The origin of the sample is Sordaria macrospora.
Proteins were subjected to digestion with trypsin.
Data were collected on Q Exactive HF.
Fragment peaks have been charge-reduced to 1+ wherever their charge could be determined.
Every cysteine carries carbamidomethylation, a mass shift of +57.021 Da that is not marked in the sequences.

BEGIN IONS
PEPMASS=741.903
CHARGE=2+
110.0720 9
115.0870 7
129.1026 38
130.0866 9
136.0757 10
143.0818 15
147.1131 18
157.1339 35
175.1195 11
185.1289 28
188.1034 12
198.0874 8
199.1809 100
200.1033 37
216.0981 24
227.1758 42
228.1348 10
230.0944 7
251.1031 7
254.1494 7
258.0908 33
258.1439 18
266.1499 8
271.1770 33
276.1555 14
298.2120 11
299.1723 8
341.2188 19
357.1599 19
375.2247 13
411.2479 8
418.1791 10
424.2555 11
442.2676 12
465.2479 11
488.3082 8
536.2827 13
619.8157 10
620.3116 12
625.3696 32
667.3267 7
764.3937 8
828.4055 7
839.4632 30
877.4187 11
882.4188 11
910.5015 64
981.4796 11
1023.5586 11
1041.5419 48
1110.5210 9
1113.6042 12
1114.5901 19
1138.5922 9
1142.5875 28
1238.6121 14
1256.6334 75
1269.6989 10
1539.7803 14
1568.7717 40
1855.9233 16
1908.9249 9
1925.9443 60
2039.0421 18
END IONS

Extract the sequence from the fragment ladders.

A precursor at m/z 741.903 with charge 2+ means a neutral mass of 1481.791 Da.

The y ions, taken from the C-terminus, build up from water plus a proton (19.018):
y1 147.1131: +128.0953 = K
y2 276.1555: +129.0424 = E
y3 375.2247: +99.0692 = V
y4 488.3082: +113.0835 = L/I
y5 625.3696: +137.0614 = H
y7 839.4632: +214.0936 = a gap that could be D + V
y8 910.5015: +71.0383 = A
y9 1041.5419: +131.0404 = M
y10 1142.5875: +101.0456 = T
y11 1256.6334: +114.0459 = N
Final y -> MH+: 226.17 = maybe L/I + L/I

From the N-terminus, the b series, with one proton (1.007) as its origin:
b2 227.1758: +226.1685 = maybe L/I + L/I
b3 341.2188: +114.0430 = N
b4 442.2676: +101.0488 = T

Partial sequence: [226.1685]NTMA[214.0936]HLVEK. L stands for leucine or isoleucine, which have the same mass.

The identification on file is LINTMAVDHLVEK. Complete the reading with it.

Gap 226.1685 -> LI (226.168)
Gap 214.0936 -> VD (214.095)
Whole peptide: calculated 1481.791 Da, measured 1481.791.

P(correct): 0.99
Labelled peaks:
imm H 110.0720
y1-18 129.1026
y1-17 130.0866
y1 147.1131
int. NT-28 188.1034
int. NT-18 198.0874
a2 199.1809
int. NT 216.0981
b2 227.1758
int. IN 228.1348
y2-18 258.1439
y2 276.1555
b3 341.2188
y3 375.2247
int. NTMA 418.1791
b4-18 424.2555
b4 442.2676
int. VDHL 465.2479
y4 488.3082
y11-18(2+) 619.8157
y11-17(2+) 620.3116
y5 625.3696
y7 839.4632
y8 910.5015
y9 1041.5419
y10 1142.5875
y11-18 1238.6121
y11 1256.6334